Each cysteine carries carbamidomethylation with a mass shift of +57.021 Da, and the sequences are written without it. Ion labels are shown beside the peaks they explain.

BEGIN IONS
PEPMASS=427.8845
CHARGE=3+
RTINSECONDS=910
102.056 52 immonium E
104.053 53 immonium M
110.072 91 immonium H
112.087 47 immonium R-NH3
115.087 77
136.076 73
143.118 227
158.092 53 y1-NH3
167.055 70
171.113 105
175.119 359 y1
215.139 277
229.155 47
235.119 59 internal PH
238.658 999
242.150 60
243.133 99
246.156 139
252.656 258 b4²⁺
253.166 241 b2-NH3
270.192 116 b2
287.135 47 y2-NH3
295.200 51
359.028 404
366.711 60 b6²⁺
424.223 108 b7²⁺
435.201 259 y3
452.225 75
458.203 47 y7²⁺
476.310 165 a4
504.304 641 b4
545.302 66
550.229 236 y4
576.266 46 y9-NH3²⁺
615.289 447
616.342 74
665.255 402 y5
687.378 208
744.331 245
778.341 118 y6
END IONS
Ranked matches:
1. LRPHLDDMER	0.99
Modifications: none
Formula: C53H88N18O17S
Explained intensity: 48%
Protein match: Dynein gamma chain, flagellar outer arm (ODA2, Q39575)
Protein's organism: Chlamydomonas reinhardtii
Precursor neutral mass: 1280.632 Da
Peptide ends: one end was not made by the enzyme
Order not shown by the fragments: L1-R2, M8-E9

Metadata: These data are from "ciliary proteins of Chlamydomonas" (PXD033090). Species: Chlamydomonas reinhardtii. Sample conditions: strain: 21gr (CC-1690, mt+); genotype: wild type; material: cilia. Enzyme used for proteolysis: trypsin. Acquired on Q Exactive HF with HCD.